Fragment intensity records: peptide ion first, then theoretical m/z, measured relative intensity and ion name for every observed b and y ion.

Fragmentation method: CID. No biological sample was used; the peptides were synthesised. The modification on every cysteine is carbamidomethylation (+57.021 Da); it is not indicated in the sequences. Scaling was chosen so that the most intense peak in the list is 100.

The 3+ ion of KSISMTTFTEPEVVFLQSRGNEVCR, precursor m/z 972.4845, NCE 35
274.149 = 1 b5^2+, 282.134 = 1 y4^2+, 329.218 = 2 b3
335.150 = 1 y2, 339.155 = 1 y5^2+, 375.197 = 2 b7^2+
416.250 = 3 b4, 434.218 = 4 y3, 445.717 = 1 y7^2+
489.233 = 2 y8^2+, 499.255 = 2 b9^2+, 547.291 = 6 b5
553.262 = 2 y9^2+, 563.261 = 1 y4, 612.302 = 3 b11^2+
648.339 = 5 b6, 676.824 = 2 b12^2+, 677.304 = 3 y5
683.338 = 3 y11^2+, 726.358 = 5 b13^2+, 734.325 = 4 y6
749.386 = 6 b7, 775.892 = 2 b14^2+, 782.407 = 9 y13^2+
849.426 = 5 b15^2+, 890.426 = 7 y7, 895.454 = 65 y15^2+
896.455 = 31 b8, 905.968 = 3 b16^2+, 977.458 = 1 y8
997.502 = 5 b9, 1010.499 = 75 y17^2+, 1013.514 = 3 b18^2+
1084.034 = 56 y18^2+, 1091.564 = 4 b19^2+, 1105.517 = 4 y9
1126.545 = 10 b10, 1134.557 = 71 y19^2+, 1185.081 = 100 y20^2+
1218.601 = 1 y10, 1223.598 = 2 b11, 1241.618 = 14 b22^2+
1250.602 = 34 y21^2+, 1291.152 = 2 b23^2+, 1294.118 = 67 y22^2+
1350.660 = 29 y23^2+, 1352.640 = 4 b12, 1365.669 = 1 y11
1371.167 = 2 b24^2+, 1394.176 = 40 y24^2+, 1451.709 = 1 b13
1464.738 = 1 y12, 1550.777 = 1 b14, 1563.806 = 1 y13
1692.849 = 1 y14, 1697.845 = 1 b15, 1789.901 = 1 y15

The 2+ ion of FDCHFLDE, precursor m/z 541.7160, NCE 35
263.087 = 52 y2, 263.103 = 52 b2, 280.600 = 1 b4^2+
376.171 = 5 y3, 410.668 = 3 y6^2+, 410.676 = 3 b6^2+
423.133 = 2 b3, 468.182 = 41 y7^2+, 468.189 = 41 b7^2+
523.240 = 12 y4, 560.192 = 6 b4, 660.299 = 2 y5
707.261 = 11 b5, 820.329 = 100 y6, 820.345 = 100 b6
935.356 = 58 y7, 935.372 = 58 b7

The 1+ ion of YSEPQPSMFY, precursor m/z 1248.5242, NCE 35
380.145 = 1 b3, 460.190 = 1 y3, 477.198 = 1 b4
547.222 = 1 y4, 605.257 = 7 b5, 644.275 = 64 y5
702.309 = 1 b6, 772.333 = 2 y6, 789.341 = 3 b7
869.386 = 100 y7, 920.382 = 26 b8, 998.429 = 9 y8
1067.450 = 47 b9, 1085.461 = 1 y9